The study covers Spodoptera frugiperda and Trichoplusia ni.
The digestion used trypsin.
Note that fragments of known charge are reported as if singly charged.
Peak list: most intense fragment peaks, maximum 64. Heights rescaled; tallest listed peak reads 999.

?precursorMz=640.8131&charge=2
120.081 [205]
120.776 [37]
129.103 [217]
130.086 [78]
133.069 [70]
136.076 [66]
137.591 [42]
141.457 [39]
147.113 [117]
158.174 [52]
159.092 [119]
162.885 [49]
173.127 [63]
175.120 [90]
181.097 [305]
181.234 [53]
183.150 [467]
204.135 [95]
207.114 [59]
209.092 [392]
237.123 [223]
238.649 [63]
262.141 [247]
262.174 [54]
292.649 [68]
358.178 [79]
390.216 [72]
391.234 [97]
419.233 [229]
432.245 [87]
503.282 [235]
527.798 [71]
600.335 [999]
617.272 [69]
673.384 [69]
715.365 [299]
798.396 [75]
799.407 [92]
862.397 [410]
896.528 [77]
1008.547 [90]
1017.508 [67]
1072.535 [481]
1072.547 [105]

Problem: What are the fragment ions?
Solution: 147.11 is y1, 262.14 is y2, 432.25 is y4, 503.28 is y5, 600.34 is y6, 715.37 is y7, 862.40 is y8, 1072.54 is y10, 209.09 is b2, 419.23 is b4, 129.10 is y1-H2O, 130.09 is y1-NH3, 798.40 is y8-CH4SO, 181.10 is a2, 391.23 is a4, 358.18 is int PIM[+15.9949]

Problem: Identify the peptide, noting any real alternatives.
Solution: [-17.0265]-QPPIM[+15.9949]DPAGLDK - almost certain

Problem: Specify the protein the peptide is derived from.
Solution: Succinate dehydrogenase [ubiquinone] iron-sulfur subunit, mitochondrial (LOC113494956, A0A7E5VLX4, Trichoplusia ni), residues 266 to 277.

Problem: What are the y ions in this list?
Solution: y1, y2, y4, y5, y6, y7, y8 and y10.

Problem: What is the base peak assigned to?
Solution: It is y6 at m/z 600.335: the last 6 residues (PAGLDK), charge 1+.